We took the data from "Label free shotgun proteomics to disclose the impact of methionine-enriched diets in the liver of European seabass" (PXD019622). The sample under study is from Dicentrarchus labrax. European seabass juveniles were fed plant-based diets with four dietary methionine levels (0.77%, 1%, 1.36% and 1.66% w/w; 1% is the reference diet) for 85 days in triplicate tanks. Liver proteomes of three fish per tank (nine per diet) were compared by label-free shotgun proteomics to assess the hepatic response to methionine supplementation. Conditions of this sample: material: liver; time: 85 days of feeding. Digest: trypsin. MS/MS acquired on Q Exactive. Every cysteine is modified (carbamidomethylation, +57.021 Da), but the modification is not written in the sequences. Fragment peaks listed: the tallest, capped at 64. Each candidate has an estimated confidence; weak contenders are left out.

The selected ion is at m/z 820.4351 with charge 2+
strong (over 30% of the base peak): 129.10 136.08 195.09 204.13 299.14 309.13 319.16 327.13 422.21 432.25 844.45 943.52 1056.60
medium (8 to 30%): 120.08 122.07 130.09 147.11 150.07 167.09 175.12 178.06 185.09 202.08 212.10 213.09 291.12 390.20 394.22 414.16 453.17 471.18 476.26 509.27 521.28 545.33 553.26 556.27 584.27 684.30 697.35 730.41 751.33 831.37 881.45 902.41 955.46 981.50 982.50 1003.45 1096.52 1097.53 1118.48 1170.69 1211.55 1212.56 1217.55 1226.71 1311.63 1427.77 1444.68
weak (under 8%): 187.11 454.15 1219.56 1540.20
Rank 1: DPNSGILVNGQIIGDK
Match confidence: high, 98%
PTMs: none | Elemental formula: C70H118N20O25 | Error: -1.3 ppm | Cleavages seen: 12 of 15 | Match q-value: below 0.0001 | Residues the ladder does not order: D1-P2, G10-Q11, G14-D15
Ions assigned: a3 (299.14), y10 (1056.60), y8 (844.45), y1-H2O (129.10), y3 (319.16), y4 (432.25), y9 (943.52), b3 (327.13), b6 (584.27), b5 (471.18), y12 (1226.71), b5-H2O (453.17), b2 (213.09), y7 (730.41), y1 (147.11), y5 (545.33), y1-NH3 (130.09), a6 (556.27), a2 (185.09), b7 (697.35), b4 (414.16), y14 (1427.77), b5-NH3 (454.15)